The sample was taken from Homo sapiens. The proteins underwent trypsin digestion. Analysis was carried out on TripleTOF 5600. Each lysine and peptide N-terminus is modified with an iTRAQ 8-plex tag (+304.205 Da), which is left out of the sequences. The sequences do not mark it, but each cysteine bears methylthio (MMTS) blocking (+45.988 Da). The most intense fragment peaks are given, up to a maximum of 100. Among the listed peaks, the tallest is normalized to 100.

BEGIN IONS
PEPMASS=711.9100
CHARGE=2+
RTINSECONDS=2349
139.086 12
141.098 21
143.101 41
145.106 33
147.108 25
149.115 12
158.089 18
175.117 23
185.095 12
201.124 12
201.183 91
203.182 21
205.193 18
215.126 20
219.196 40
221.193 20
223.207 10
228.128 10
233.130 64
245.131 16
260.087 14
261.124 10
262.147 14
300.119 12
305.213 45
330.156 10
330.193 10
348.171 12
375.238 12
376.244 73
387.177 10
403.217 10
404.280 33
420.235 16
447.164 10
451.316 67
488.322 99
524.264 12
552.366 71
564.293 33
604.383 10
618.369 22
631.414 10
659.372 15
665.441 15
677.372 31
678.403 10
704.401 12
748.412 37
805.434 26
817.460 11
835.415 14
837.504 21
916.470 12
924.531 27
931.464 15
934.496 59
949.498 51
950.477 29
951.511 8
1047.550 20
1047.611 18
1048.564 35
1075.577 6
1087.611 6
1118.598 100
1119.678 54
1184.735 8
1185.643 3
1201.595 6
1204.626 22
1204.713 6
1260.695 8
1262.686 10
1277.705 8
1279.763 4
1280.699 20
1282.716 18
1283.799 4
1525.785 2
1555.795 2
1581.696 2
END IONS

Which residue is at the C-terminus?
Arginine, i.e. R.

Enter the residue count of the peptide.
Its length is 10 residues.

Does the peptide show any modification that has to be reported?
The answer is no.

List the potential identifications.
AIETTDIISR (prob. 0.99)

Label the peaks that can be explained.
175.117 (y1+) | 262.147 (y2+) | 375.238 (y3+) | 488.322 (y4+) | 704.401 (y6+) | 805.434 (y7+) | 403.217 (y7++) | 934.496 (y8+) | 1047.550 (y9+) | 376.244 (b1+) | 618.369 (b3+) | 1048.564 (b7+) | 158.089 (y1-NH3+) | 916.470 (y8-H2O+)

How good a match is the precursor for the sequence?
Theory gives m/z 711.9089; the error is then +1.5 ppm.